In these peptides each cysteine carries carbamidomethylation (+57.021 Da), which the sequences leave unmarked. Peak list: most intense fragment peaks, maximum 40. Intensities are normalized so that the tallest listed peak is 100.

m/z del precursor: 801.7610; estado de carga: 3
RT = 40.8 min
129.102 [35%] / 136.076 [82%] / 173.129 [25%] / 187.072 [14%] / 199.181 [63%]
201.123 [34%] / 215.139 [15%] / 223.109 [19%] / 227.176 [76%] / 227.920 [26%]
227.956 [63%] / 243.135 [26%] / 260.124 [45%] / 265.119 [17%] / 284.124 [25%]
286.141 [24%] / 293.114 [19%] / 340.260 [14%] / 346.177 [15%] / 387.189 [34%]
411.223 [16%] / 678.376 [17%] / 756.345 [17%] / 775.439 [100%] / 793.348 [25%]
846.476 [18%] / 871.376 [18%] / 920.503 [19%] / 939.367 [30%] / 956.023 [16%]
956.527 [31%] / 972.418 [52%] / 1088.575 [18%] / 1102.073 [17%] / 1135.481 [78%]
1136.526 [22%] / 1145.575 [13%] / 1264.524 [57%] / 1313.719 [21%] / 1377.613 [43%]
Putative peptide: ISYEAGILENPKNQAPPGLYTK [highly likely]
Elemental formula: C109H171N27O34 | Theoretical neutral mass: 2402.2482 Da | Precursor mass error: +5.4 ppm | Bonds covered: 10 of 21 | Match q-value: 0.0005 | Stretches of unproven order: Y3-E4, G6-N10, P11-K12, N13-Q14, P17-L19, Y20-K22
Matched peaks: y(1)-H2O (129.102) | imm(Y) (136.076) | a(2) (173.129) | b(2) (201.123) | b(3)-H2O (346.177) | y(3) (411.223) | y(6) (678.376) | y(7) (775.439) | y(8) (846.476) | y(17)^2 (920.503) | y(18)^2 (956.023) | y(9)-H2O (956.527) | y(10) (1088.575) | y(20)^2 (1102.073) | y(21)^2 (1145.575) | y(12) (1313.719)

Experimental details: The study covers Mus musculus and Heterocephalus glaber. Sample details: extract: in-gel tryptic digest. The peptides result from digestion with trypsin. Acquisition details: instrument Orbitrap Exploris 480, fragmentation HCD.